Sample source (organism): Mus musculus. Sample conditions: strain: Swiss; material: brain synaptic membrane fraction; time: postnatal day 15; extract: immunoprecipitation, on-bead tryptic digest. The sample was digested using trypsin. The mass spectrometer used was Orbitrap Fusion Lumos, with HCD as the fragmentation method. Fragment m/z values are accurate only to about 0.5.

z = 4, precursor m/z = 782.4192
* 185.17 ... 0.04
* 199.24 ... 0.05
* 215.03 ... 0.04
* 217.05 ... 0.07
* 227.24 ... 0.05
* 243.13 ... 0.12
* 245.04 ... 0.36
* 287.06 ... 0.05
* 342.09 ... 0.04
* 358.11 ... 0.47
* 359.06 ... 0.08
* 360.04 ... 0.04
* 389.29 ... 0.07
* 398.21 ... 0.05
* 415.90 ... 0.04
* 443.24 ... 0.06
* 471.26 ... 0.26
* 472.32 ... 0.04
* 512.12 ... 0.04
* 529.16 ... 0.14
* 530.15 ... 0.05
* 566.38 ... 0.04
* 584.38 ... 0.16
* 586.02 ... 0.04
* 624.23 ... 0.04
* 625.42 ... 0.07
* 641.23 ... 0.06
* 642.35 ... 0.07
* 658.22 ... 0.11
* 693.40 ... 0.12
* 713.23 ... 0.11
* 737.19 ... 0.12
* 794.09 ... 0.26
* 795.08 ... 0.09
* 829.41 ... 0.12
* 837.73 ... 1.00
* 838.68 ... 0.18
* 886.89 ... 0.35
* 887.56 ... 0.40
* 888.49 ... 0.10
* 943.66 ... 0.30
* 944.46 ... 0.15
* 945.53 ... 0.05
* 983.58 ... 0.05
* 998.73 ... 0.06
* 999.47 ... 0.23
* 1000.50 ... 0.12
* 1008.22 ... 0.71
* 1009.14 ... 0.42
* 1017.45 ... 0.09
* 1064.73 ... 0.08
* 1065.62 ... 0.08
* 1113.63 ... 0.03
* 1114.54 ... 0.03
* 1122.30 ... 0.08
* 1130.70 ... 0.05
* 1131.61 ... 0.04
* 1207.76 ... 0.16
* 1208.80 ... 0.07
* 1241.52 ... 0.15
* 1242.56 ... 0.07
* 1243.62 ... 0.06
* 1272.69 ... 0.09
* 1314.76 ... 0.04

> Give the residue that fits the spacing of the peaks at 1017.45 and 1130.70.
Observed difference: 113.25. Matching residue: leucine or isoleucine (L/I). Residue mass: 113.08.

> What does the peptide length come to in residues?
It contains 29 residues.

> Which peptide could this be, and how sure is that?
DELILEGNDIELVSNSAALIQQATTVKNK (confidence 99%)

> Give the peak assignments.
837.73 = y16²⁺; 1008.22 = y19²⁺; 358.11 = b3; 245.04 = b2; 886.89 = y17²⁺; 943.66 = y18²⁺; 471.26 = b4; 794.09 = y15²⁺; 999.47 = b9; 1207.76 = y23²⁺; 584.38 = b5; 1241.52 = b11; 243.13 = y2-H2O; 737.19 = y14²⁺; 693.40 = y13²⁺; 713.23 = b6; 1017.45 = y9; 1064.73 = y20²⁺; 359.06 = b3+i; 1122.30 = y21²⁺; 217.05 = a2; 389.29 = y3; 1242.56 = b11+i; 1130.70 = y10; 1314.76 = y12; 1131.61 = y10+i; 472.32 = b4+i

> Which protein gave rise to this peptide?
Large ribosomal subunit protein uL6 (Rpl9, P51410), residues 142 to 170 (other genes whose proteins hold it: 1).

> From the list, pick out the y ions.
y3, y9, y10, y12, y13, y14, y15, y16, y17, y18, y19, y20, y21 and y23.

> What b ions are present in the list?
b2, b3, b4, b5, b6, b9 and b11.

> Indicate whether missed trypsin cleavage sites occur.
After K27; 1 in total.